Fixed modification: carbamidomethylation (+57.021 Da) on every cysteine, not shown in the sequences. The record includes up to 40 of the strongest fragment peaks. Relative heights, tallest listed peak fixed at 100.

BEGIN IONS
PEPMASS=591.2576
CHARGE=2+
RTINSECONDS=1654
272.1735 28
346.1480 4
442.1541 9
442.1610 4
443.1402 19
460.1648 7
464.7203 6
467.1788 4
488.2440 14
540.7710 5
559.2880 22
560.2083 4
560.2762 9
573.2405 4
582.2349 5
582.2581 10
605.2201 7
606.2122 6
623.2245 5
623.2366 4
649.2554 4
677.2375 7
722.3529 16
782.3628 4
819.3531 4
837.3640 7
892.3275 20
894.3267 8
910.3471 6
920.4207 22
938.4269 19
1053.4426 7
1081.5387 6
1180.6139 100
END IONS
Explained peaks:
272.1735 → y2 +PR
488.2440 → y4 +TD
559.2880 → y5 +A
722.3529 → y6 +Y
837.3640 → y7 +D
938.4269 → y8 +T
1053.4426 → y9 +D
460.1648 → b4
623.2366 → b5 +Y
910.3471 → b8 +ATD
819.3531 → y7-H2O
920.4207 → y8-H2O
442.1541 → b4-H2O
443.1402 → b4-NH3
605.2201 → b5-H2O
606.2122 → b5-NH3
677.2375 → b6-NH3
892.3275 → b8-H2O
582.2581 → parent-H2O 2+
Peptide call: QDTDYATDPR, near certain, 99%
Chemical formula: C48H72N14O21
Calculated monoisotopic mass: 1180.4996 Da
Explained intensity: 58%
Cleavages seen: 7 of 9
Precursor neutral mass: 1180.501 Da
Residues the ladder does not order: T7-D8, P9-R10

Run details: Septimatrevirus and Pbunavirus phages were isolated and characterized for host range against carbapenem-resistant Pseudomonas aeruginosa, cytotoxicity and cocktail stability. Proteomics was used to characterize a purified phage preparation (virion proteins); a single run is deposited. Protein digestion was performed with trypsin. Data acquired on timsTOF HT.